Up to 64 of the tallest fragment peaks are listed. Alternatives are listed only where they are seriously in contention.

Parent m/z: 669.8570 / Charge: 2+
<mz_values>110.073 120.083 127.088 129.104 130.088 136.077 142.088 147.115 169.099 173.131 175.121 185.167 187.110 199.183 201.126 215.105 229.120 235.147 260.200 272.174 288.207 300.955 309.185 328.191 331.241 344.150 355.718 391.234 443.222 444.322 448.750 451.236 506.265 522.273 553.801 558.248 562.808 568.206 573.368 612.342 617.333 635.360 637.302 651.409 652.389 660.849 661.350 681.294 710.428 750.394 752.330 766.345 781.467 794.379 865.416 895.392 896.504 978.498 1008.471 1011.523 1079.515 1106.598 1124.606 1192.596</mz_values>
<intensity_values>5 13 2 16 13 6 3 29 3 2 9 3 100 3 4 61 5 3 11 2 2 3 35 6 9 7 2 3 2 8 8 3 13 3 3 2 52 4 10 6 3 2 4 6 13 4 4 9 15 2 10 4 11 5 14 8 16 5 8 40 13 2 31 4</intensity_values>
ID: DVLDDAHELALK
Confidence: 99%
Modifications: none; Precursor mass error: +12.5 ppm; Matched intensity: 74%; Bonds covered: 11 of 11; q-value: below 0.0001; Measured neutral mass: 1337.699 Da; Order not shown by the fragments: none
Peak identities: 110.073 imm(H), 129.104 y1-H2O, 130.088 y1-NH3, 147.115 y1, 187.110 a2, 201.126 int LD-CO, 215.105 b2, 229.120 int LD, 260.200 y2, 328.191 b3, 331.241 y3, 344.150 int LDD, 355.718 y6 2+, 391.234 y7 2+, 443.222 b4, 444.322 y4, 448.750 y8 2+, 451.236 int AHEL, 506.265 y9 2+, 553.801 y10-H2O 2+, 558.248 b5, 562.808 y10 2+, 573.368 y5, 612.342 y11 2+, 660.849 parent-H2O 2+, 661.350 parent-NH3 2+, 710.428 y6, 766.345 b7, 781.467 y7, 895.392 b8, 1008.471 b9, 1011.523 y9, 1079.515 b10, 1106.598 y10-H2O, 1124.606 y10, 1192.596 b11

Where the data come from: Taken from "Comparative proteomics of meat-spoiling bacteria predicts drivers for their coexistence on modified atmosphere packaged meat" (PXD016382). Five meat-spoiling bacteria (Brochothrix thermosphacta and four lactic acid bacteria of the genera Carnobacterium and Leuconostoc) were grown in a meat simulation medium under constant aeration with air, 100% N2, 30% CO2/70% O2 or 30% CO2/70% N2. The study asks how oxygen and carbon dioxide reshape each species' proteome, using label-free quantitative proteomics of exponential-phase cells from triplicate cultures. Sample details: material: bacterial cells; medium: meat simulation medium; time: exponential growth phase. The sample was digested using trypsin. These are HCD spectra acquired on Q Exactive HF-X.